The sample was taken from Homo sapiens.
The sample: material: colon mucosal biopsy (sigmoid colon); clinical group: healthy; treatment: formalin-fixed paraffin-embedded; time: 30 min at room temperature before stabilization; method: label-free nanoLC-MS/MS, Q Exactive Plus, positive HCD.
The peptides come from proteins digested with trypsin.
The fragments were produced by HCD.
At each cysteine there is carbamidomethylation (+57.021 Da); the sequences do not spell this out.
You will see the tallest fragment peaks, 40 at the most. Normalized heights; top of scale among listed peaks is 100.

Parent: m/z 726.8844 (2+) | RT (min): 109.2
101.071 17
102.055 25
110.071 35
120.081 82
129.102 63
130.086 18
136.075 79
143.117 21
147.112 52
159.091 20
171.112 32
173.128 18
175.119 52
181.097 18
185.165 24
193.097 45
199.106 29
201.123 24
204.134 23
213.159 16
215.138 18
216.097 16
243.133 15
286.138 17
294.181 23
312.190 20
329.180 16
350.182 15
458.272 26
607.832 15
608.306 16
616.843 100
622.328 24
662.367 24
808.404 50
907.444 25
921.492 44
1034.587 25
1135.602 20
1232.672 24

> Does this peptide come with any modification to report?
No modifications to list.

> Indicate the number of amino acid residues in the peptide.
12 residues.

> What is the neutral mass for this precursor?
Applying (m/z − 1.00728) × 2 yields 1451.754 Da.

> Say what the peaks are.
  120.081 imm. F
  129.102 y1-H2O
  130.086 y1-NH3
  136.075 imm. Y
  147.112 y1
  159.091 imm. W
  171.112 internal-PT-CO
  181.097 internal-PT-H2O
  193.097 a2
  199.106 internal-PT
  204.134 y2
  215.138 internal-TL
  294.181 internal-PTL-H2O
  312.190 internal-PTL
  607.832 y10-H2O++
  616.843 y10++
  622.328 y5
  808.404 y6
  921.492 y7
  1034.587 y8
  1232.672 y10

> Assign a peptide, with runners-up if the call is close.
1) GYPTLLWFRDGK (99%)

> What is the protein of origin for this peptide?
Thioredoxin domain-containing protein 5 (TXNDC5, Q8NBS9), residues 261 to 272.

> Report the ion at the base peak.
That's y10++ at m/z 616.843, in other words the last 10 residues (PTLLWFRDGK), charge 2+.

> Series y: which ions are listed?
y1, y2, y5, y6, y7, y8 and y10.

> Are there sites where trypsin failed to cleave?
1 skipped, after R9.